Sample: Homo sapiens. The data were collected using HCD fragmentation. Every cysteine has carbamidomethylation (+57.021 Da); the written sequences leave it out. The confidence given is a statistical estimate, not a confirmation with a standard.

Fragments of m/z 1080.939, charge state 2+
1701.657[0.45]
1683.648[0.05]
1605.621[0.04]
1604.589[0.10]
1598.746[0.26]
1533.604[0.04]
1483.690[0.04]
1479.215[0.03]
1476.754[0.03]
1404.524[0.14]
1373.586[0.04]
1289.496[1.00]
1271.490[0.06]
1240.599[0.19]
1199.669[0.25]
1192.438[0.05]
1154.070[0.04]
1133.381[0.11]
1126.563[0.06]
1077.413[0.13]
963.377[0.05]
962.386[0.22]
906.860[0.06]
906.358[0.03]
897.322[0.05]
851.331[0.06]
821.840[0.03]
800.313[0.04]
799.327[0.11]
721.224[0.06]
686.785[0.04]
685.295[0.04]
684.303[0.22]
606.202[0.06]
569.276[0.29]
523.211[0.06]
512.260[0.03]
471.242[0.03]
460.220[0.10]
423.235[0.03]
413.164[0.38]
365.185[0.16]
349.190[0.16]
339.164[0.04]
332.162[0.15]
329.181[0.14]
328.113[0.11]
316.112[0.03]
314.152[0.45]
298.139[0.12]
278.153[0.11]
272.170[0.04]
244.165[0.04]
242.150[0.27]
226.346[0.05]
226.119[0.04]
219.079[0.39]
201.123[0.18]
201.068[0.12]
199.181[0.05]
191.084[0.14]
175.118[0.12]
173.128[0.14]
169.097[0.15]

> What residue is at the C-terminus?
Lysine [K].

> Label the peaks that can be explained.
int. PA at 169.10, int. SI-CO at 173.13, a2 at 191.08, b2-H2O at 201.07, int. SI at 201.12, b2 at 219.08, int. QP at 226.12, int. IQ at 242.15, y2 at 278.15, int. PAE at 298.14, b3-H2O at 314.15, int. AED at 316.11, int. DPD at 328.11, int. SIQ at 329.18, b3 at 332.16, y3 at 365.19, int. PAED at 413.16, b4 at 460.22, y4 at 512.26, y5 at 569.28, int. PDDYD at 606.20, y6 at 684.30, y7 at 799.33, y15++ at 851.33, y16-H2O++ at 906.36, y16-H2O++ isotope at 906.86, y8 at 962.39, y17-NH3++ at 963.38, y9 at 1077.41, y10 at 1192.44, y11-H2O at 1271.49, y11 at 1289.50, y12 at 1404.52, y14 at 1604.59, y15-H2O at 1683.65, y15 at 1701.66

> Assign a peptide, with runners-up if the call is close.
MSIQPAEDPDDYDDGFSMK - 99%

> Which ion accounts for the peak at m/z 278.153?
m/z 278.153 = y2; the last 2 residues (MK), charge 1+.

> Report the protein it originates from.
SWI/SNF-related matrix-associated actin-dependent regulator of chromatin subfamily E member 1 (SMARCE1, Q969G3), residues 171 to 189.